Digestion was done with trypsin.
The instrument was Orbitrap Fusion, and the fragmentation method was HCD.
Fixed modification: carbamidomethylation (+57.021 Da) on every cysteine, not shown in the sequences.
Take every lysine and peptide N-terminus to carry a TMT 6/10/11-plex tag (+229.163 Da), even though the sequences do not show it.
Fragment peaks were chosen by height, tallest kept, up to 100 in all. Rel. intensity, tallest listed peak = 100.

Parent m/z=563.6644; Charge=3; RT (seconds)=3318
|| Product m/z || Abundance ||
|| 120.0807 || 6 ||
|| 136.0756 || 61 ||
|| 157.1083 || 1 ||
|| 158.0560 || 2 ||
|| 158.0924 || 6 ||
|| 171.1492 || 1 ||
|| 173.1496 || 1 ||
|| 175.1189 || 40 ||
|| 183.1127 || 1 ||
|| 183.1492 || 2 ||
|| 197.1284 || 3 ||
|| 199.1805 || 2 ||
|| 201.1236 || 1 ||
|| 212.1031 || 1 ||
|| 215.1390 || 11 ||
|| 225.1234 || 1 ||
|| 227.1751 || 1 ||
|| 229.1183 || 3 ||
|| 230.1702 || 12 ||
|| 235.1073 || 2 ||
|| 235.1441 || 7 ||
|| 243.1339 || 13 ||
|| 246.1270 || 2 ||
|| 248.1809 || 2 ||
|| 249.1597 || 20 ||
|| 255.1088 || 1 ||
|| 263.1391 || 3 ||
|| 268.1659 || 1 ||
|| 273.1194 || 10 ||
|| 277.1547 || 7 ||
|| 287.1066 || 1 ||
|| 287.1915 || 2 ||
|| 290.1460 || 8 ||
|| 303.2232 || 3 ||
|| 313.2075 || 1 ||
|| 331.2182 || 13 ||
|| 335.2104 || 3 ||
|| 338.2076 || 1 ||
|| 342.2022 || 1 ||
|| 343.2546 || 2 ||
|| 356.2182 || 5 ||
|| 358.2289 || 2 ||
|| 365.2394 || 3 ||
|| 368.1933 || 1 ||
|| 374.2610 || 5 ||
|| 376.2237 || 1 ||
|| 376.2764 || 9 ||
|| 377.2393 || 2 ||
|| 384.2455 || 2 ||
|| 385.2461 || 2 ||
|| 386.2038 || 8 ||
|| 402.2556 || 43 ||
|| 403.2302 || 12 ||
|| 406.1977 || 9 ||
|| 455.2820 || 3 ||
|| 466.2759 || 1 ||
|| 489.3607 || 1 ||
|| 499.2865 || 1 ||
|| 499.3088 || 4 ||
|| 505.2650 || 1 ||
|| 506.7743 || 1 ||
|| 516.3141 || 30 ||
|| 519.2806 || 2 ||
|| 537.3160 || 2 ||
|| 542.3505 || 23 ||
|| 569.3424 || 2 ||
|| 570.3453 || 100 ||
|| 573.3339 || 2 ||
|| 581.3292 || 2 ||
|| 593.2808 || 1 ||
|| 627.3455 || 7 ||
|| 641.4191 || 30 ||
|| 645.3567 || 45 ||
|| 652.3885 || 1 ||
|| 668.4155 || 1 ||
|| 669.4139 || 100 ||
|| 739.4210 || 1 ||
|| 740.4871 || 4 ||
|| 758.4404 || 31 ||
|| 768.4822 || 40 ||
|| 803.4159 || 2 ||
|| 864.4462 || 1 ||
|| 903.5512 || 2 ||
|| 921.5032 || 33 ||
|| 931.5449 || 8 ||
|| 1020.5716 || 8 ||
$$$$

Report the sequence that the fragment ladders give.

Neutral precursor mass: 1687.971 Da, from m/z 563.6644 at charge 3+.

y series read C-terminus first; origin at water plus a proton (19.018):
y1 175.1189: +156.1011 = R
y2 290.1460: +115.0271 = D
y3 403.2302: +113.0842 = L/I
y4 516.3141: +113.0839 = L/I
y5 645.3567: +129.0426 = E
y6 758.4404: +113.0837 = L/I
y7 921.5032: +163.0628 = Y
y8 1020.5716: +99.0684 = V
Mass difference, last y ion to MH+: 668.41 = a gap that this step does not resolve

We read the b series from the N-terminus, starting from a proton (1.007):
b1 331.2182: +330.2109 = T with the terminal +229.16
b2 402.2556: +71.0374 = A
b3 499.3088: +97.0532 = P
b4 570.3453: +71.0365 = A
b5 669.4139: +99.0686 = V
b6 768.4822: +99.0683 = V
b7 931.5449: +163.0627 = Y

The assignment is TAPAVVYIEILDR, and calculation gives its mass as 1687.971 Da. The steps do not tell L from I, so the letters chosen there are not shown by the ladders.

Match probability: 0.99
Peak identities: 136.0756 immonium Y; 157.1083 y1-H2O; 158.0924 y1-NH3; 175.1189 y1; 199.1805 int. IL-CO; 201.1236 int. LD-CO; 215.1390 int. IE-CO; 225.1234 int. IE-H2O; 227.1751 int. IL; 229.1183 int. LD; 230.1702 intact tag; 235.1441 int. VY-CO; 243.1339 int. IE; 249.1597 int. YI-CO; 263.1391 int. VY; 268.1659 int. PAV; 273.1194 y2-NH3; 277.1547 int. YI; 290.1460 y2; 303.2232 a1; 331.2182 b1; 338.2076 int. IEI-H2O; 342.2022 int. ILD; 356.2182 int. IEI; 374.2610 a2; 376.2237 int. VYI; 384.2455 b2-H2O; 386.2038 y3-NH3; 402.2556 b2; 403.2302 y3; 406.1977 int. YIE; 499.2865 y4-NH3; 499.3088 b3; 505.2650 int. VYIE; 516.3141 y4; 519.2806 int. YIEI; 542.3505 a4; 570.3453 b4; 627.3455 y5-H2O; 641.4191 a5; 645.3567 y5; 669.4139 b5; 740.4871 a6; 758.4404 y6; 768.4822 b6; 903.5512 a7; 921.5032 y7; 931.5449 b7; 1020.5716 y8